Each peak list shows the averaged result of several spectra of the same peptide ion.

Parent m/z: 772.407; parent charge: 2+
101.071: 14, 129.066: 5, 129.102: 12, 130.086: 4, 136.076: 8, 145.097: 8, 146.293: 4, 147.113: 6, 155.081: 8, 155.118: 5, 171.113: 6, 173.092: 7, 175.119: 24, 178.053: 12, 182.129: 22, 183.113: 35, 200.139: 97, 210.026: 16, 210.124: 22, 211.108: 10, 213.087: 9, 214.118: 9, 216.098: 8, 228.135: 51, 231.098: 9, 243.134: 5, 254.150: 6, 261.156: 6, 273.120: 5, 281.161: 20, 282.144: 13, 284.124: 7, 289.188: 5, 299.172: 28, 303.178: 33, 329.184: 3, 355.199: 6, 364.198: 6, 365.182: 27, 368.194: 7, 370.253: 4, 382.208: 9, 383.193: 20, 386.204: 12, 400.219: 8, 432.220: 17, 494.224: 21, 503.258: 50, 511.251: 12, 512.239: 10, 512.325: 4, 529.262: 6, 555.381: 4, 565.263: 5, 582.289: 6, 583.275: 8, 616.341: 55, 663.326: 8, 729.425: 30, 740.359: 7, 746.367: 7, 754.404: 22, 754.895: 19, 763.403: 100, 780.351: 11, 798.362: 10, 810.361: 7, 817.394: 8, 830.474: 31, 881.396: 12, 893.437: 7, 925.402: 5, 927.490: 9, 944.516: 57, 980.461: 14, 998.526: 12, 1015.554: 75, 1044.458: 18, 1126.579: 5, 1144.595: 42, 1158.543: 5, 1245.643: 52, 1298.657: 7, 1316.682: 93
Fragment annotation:
101.07 a1
145.10 internal-AT-CO
155.08 internal-AT-H2O
171.11 internal-VA
173.09 internal-AT
175.12 y1
200.14 a2
210.12 b2-H2O
211.11 b2-NH3
213.09 internal-TE-H2O
216.10 internal-NT
228.14 b2
231.10 internal-TE
281.16 b3-H2O
282.14 b3-NH3
299.17 b3
303.18 y2
329.18 internal-NTI
382.21 b4-H2O
383.19 b4-NH3
400.22 b4
432.22 y3
503.26 y4
511.25 b5-H2O
512.24 b5-NH3
529.26 b5
582.29 b6-H2O
583.28 b6-NH3
616.34 y5
729.43 y6
763.40 prec-H2O²⁺
798.36 b8-NH3
830.47 y7
927.49 y8-NH3
944.52 y8
998.53 y9-NH3
1015.55 y9
1126.58 y10-H2O
1144.60 y10
1245.64 y11
1316.68 y12
Peptide: QVATEANTIIAEQR
Certainty: 0.99
Theoretical neutral mass: 1542.8002 Da; Order taken from the database: Q1-V2

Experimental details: The sample material stems from Escherichia coli. Peptide fragmentation: HCD.